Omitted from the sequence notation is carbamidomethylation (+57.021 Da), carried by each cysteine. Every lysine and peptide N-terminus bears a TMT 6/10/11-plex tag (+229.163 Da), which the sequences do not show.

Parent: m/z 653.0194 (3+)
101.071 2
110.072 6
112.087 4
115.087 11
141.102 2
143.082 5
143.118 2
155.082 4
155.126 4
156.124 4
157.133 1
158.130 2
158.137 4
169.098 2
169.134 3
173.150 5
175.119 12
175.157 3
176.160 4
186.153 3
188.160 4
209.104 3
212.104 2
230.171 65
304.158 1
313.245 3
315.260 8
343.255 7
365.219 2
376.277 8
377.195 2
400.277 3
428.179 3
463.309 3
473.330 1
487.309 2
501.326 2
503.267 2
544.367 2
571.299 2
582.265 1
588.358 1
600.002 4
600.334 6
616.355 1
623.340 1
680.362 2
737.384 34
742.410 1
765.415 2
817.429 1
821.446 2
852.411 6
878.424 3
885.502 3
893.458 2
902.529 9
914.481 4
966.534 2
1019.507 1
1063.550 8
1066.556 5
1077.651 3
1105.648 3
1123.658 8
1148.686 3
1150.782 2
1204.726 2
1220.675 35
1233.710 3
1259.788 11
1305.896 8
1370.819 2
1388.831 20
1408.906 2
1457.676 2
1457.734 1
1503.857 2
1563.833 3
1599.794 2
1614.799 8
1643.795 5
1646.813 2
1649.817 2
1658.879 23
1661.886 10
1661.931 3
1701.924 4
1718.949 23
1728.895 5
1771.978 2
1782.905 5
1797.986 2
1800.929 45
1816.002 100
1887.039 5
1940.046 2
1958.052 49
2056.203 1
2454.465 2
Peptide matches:
#1 IGTSCKN(+0.98)GGCSK - 99%
Modifications: deamidation on N7; Elemental formula: C72[13C]12H144N19[15N]3O26S2; Calculated monoisotopic mass: 1956.0377 Da; Matched intensity: 27%; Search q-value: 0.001; Protein's organism: Homo sapiens; Order taken from the database: C5-K6
Assignments: whole tag (230.171); a1 (315.260); b1 (343.255); y1 (376.277); b2 (400.277); y2 (463.309); a3 (473.330); b3 (501.326); b4 (588.358); y3 (623.340); y4 (680.362); y5 (737.384); y6 (852.411); a6 (1077.651); b6 (1105.648); b7 (1220.675); y11 (1614.799)

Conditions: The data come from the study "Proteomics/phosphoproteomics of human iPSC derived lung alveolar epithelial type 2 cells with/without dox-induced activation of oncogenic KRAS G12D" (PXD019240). The biological material was derived from Homo sapiens. Protease used: trypsin. The instrument in this experiment was Q Exactive HF-X. Peaks come from MaxQuant's processed lists, in which most multiply charged fragments are given as 1+.